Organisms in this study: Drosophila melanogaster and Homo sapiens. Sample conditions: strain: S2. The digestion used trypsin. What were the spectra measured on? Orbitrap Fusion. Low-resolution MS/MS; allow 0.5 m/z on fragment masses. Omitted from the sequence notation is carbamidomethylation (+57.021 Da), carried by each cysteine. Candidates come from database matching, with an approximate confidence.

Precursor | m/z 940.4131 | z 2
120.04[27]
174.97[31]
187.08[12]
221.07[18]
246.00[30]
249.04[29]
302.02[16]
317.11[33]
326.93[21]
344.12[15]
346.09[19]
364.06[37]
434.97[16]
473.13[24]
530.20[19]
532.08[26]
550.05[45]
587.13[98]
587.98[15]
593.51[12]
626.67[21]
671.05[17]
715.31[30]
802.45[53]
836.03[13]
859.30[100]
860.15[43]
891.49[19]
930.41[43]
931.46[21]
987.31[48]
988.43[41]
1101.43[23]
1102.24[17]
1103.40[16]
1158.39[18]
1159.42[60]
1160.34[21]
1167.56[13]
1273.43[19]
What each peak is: 174.97 [y(1) +R], 246.00 [y(2) +A], 317.11 [y(3) +A], 473.13 [y(5) +GV], 530.20 [y(6) +G], 587.13 [y(7) +G], 715.31 [y(8) +Q], 802.45 [y(9) +S], 859.30 [y(10) +G], 930.41 [y(11) +A], 987.31 [y(12) +G], 1159.42 [y(14) +GN(+0.98)], 1273.43 [y(15) +N], 249.04 [b(2) +FT], 364.06 [b(3) +D], 434.97 [b(4) +A], 550.05 [b(5) +D], 346.09 [b(3)-H2O], 532.08 [b(5)-H2O], 221.07 [a(2)], 587.98 [y(7) iso1], 860.15 [y(10) iso1], 1160.34 [y(14) iso1]
Peptide: FTDADGNGN(+0.98)GAGSQGGGVAAR (weak, 50%) or FTDADGN(+0.98)GNGAGSQGGGVAAR (weak, 40%)
Same sequence; the site is what is uncertain.
Protein match: FI21236p1 (rump, Q9VHC7) | Location: 28-48 | Protein's organism: Drosophila melanogaster | Measured neutral mass: 1878.812 Da